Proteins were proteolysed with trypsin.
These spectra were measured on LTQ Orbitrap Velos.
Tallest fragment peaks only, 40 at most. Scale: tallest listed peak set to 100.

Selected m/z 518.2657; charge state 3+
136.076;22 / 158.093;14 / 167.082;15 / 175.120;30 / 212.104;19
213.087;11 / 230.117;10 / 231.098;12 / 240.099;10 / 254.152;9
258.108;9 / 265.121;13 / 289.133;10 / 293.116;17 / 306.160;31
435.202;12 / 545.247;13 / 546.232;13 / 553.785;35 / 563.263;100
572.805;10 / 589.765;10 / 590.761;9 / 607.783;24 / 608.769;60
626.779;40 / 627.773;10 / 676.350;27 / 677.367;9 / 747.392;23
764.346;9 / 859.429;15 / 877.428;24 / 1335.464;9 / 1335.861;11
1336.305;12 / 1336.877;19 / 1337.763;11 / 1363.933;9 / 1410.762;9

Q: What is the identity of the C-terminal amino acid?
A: R, arginine.

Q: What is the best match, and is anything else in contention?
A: LGLTEYEAIQEMR
Assignment confidence: 0.99

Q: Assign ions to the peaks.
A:
175.120,y1
306.160,y2
435.202,y3
563.263,y4
676.350,y5
747.392,y6
877.428,b8
158.093,y1-NH3
289.133,y2-NH3
545.247,y4-H2O
546.232,y4-NH3
626.779,y10-NH3^2
859.429,b8-H2O
213.087,int. TE-H2O
231.098,int. TE
240.099,int. QE-H2O
258.108,int. QE
265.121,int. EY-CO
293.116,int. EY
136.076,Y immonium

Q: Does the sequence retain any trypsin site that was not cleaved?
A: No, none.

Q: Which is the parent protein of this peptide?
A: Creatine kinase (MGAL_10B039074, A0A8B6G3F1), residues 327 to 339.

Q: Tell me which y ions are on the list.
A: y1, y2, y3, y4, y5 and y6.

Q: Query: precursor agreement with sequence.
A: Calc. m/z 518.2607, error +9.6 ppm.